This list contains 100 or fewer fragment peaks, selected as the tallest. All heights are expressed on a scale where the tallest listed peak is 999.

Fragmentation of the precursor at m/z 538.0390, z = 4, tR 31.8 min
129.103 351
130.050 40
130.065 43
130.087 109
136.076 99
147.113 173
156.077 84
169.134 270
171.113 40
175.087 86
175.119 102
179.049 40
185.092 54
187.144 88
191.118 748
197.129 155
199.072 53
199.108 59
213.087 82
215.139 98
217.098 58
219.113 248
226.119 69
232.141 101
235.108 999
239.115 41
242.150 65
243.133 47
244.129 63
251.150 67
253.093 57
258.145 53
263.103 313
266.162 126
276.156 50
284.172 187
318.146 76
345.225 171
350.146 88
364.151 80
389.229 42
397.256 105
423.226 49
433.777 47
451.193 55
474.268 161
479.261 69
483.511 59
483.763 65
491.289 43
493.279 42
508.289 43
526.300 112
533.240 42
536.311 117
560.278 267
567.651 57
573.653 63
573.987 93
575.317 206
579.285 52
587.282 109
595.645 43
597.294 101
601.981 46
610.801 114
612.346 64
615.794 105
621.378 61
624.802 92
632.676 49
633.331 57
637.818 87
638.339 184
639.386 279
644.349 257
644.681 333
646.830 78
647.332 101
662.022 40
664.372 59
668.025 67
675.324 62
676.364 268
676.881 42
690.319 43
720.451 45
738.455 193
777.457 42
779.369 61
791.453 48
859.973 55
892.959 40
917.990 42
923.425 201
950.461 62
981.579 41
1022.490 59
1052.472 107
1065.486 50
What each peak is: 147.113 is y(1) | 284.172 is y(2) | 397.256 is y(3) | 526.300 is y(4) | 639.386 is y(5) | 738.455 is y(6) | 433.777 is y(7)++ | 981.579 is y(8) | 491.289 is y(8)++ | 612.346 is y(10)++ | 676.881 is y(11)++ | 791.453 is y(13)++ | 859.973 is y(14)++ | 573.653 is y(14)+++ | 644.349 is y(16)+++ | 483.511 is y(16)++++ | 668.025 is y(17)+++ | 219.113 is b(2) | 129.103 is y(1)-H2O | 130.087 is y(1)-NH3 | 266.162 is y(2)-H2O | 508.289 is y(4)-H2O | 621.378 is y(5)-H2O | 720.451 is y(6)-H2O | 779.369 is b(7)-H2O | 1022.490 is b(9)-NH3 | 191.118 is a(2) | 350.146 is int. PN(+0.98)H | 451.193 is int. PN(+0.98)HT | 493.279 is int. IELH | 483.763 is y(16)++++ isotope | 573.987 is y(14)+++ isotope | 644.681 is y(16)+++ isotope
First choice: FAPN(+0.98)HTKELEDKVIELHK
Probability correct: 0.80
Alternative assignments: FAPNHTKELEDKVIELHK as its M+1 isotope (prob. 0.15)
Species: Homo sapiens
Observed mass: 2148.127 Da

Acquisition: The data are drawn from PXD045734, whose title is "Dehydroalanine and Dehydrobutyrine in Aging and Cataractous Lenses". The biological source of the sample is Homo sapiens. The sample: material: lens fiber cells; extract: urea-insoluble fraction. Enzyme: trypsin. These are HCD spectra acquired on Q Exactive.